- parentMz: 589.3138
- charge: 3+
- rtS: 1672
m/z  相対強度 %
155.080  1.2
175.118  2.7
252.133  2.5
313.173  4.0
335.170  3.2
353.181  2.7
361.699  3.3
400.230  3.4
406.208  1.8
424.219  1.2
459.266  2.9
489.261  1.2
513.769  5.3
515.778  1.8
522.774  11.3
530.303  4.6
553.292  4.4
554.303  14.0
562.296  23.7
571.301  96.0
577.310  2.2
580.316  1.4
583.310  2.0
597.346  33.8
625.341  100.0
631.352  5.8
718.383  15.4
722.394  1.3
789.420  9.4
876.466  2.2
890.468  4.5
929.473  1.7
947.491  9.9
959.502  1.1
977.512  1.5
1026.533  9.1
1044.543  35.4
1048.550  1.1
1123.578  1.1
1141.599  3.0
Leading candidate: RTAAPGAPPGTASTANGIR [firm]
Modifications: none
Chemical formula: C73H124N26O25
Theoretical neutral mass: 1764.9231 Da
Precursor mass error: -2.0 ppm
Intensity explained: 97%
Protein's organism: Rhodotorula toruloides
Measured neutral mass: 1764.920 Da
Peak annotations:
ion	m/z
internal PG	155.080
y1	175.118
internal PPG	252.133
b7^2	313.173
internal PPGT	353.181
b8^2	361.699
b4	400.230
internal PPGTA	424.219
y4	459.266
b11^2	489.261
y11-H2O^2	513.769
b12-H2O^2	515.778
y11^2	522.774
y5	530.303
b6	554.303
y12-H2O^2	562.296
y12^2	571.301
parent-H2O^3	583.310
a7	597.346
b7	625.341
y6	631.352
y7	718.383
b8	722.394
y8	789.420
b10	876.466
y9	890.468
y10-H2O	929.473
y10	947.491
b11-H2O	959.502
b11	977.512
y11-H2O	1026.533
y11	1044.543
b12	1048.550
y12-H2O	1123.578
y12	1141.599

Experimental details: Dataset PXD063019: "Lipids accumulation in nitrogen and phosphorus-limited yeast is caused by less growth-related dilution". Organisms in this study: Yarrowia lipolytica and Rhodotorula toruloides. Proteins were proteolysed with trypsin. Precursors were fragmented using HCD.